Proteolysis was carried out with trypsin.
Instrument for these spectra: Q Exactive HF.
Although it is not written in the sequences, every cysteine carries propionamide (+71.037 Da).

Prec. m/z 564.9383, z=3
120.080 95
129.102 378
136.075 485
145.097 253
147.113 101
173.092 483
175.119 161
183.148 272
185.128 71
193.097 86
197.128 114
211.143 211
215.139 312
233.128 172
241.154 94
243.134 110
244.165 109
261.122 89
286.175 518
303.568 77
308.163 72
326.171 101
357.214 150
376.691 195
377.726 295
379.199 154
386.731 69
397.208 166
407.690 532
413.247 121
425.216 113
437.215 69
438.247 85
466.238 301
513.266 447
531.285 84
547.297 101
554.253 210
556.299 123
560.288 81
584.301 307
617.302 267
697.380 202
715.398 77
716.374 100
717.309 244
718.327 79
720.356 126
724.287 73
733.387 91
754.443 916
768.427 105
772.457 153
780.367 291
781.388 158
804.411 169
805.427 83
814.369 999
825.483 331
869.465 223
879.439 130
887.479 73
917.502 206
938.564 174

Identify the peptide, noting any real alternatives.
KNVAM(+15.99)GYVPYEYSR
Est. probability: 0.99
Close rivals: none

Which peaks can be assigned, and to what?
814.369 [y6]; 407.690 [y6²⁺]; 136.075 [immonium Y]; 780.367 [b7]; 617.302 [b6]; 717.309 [y5]; 554.253 [y4]; 175.119 [y1]; 879.439 [b8]; 413.247 [b4]; 425.216 [y3]; 716.374 [b7-CH4SO]; 560.288 [b5]

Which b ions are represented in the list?
b4, b5, b6, b7 and b8.

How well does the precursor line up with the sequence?
Theory gives m/z 564.9399; the error is then -2.8 ppm.

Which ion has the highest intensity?
Peak m/z 814.369 -> y6: the last 6 residues (PYEYSR), charge 1+.